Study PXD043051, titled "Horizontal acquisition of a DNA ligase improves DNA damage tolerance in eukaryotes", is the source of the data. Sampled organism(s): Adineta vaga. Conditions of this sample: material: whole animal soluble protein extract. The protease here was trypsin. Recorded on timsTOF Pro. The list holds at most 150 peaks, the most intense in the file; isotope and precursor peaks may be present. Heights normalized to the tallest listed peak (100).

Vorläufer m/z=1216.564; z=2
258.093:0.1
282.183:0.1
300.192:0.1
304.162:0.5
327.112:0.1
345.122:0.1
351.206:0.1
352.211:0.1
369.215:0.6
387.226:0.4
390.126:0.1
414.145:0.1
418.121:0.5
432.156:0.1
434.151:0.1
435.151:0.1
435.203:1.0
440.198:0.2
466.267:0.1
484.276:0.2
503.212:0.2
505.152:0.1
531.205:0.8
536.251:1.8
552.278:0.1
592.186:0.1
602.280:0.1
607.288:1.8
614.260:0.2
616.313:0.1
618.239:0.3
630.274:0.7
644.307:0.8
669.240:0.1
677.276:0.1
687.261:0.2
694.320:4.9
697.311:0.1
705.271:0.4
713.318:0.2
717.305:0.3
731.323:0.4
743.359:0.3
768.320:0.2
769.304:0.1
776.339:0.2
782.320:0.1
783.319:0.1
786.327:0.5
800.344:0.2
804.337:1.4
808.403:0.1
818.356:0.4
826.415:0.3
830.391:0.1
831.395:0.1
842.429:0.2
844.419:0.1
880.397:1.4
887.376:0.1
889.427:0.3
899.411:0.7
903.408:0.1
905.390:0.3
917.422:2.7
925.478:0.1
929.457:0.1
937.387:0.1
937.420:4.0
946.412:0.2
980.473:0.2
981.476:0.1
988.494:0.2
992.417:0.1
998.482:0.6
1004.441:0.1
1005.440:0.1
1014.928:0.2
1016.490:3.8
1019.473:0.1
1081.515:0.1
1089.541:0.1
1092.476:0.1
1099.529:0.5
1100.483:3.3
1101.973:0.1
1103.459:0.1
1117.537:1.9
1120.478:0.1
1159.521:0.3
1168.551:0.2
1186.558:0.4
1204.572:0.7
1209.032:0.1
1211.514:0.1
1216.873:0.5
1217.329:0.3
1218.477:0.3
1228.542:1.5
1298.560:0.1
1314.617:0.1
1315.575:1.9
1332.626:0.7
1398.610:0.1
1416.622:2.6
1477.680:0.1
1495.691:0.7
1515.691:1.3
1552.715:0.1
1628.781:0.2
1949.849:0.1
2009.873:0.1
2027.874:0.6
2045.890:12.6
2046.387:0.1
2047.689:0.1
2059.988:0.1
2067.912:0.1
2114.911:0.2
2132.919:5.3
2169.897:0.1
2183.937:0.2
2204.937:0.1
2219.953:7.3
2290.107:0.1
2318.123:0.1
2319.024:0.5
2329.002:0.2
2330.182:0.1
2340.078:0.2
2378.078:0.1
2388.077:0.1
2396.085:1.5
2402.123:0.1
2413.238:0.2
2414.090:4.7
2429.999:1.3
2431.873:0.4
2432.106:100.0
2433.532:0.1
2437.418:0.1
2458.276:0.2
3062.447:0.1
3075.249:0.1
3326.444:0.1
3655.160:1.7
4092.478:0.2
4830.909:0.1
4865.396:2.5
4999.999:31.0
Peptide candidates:
1) LVSSPC(cam)C(cam)IVTSQYGWSATMER (near certain)
Chemical formula: C103H162N28O34S3 | Theoretical neutral mass: 2431.0970 Da | Cleavages seen: 19 of 20 | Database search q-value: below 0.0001 | Stretches of unproven order: E20-R21
Explained peaks:
282.18: b3-H2O
300.19: b3
304.16: y2
327.11: internal SPC(cam)-H2O
345.12: internal SPC(cam)
369.22: b4-H2O
387.23: b4
418.12: internal PC(cam)C(cam)
432.16: internal SSPC(cam)
434.15: internal C(cam)C(cam)I
435.15: internal C(cam)C(cam)I isotope
435.20: y3
466.27: b5-H2O
484.28: b5
505.15: internal SPC(cam)C(cam)
531.21: internal PC(cam)C(cam)I
536.25: y4
607.29: y5
616.31: a6
630.27: internal PC(cam)C(cam)IV
644.31: b6
694.32: y6
731.32: internal PC(cam)C(cam)IVT
776.34: a7
786.33: b7-H2O
804.34: b7
880.40: y7
889.43: a8
899.41: b8-H2O
917.42: b8
937.42: y8
988.49: a9
998.48: b9-H2O
1014.93: y17-NH3²⁺
1016.49: b9
1089.54: a10
1099.53: b10-H2O
1100.48: y9
1101.97: y19-NH3²⁺
1117.54: b10
1186.56: b11-H2O
1204.57: b11
1211.51: y10-NH3
1228.54: y10
1314.62: b12-H2O
1315.58: y11
1332.63: b12
1398.61: y12-H2O
1416.62: y12
1477.68: b13-H2O
1495.69: b13
1515.69: y13
1552.72: b14
1628.78: y14
2027.87: y17-H2O
2045.89: y17
2114.91: y18-H2O
2132.92: y18
2219.95: y19
2319.02: y20
2432.11: precursor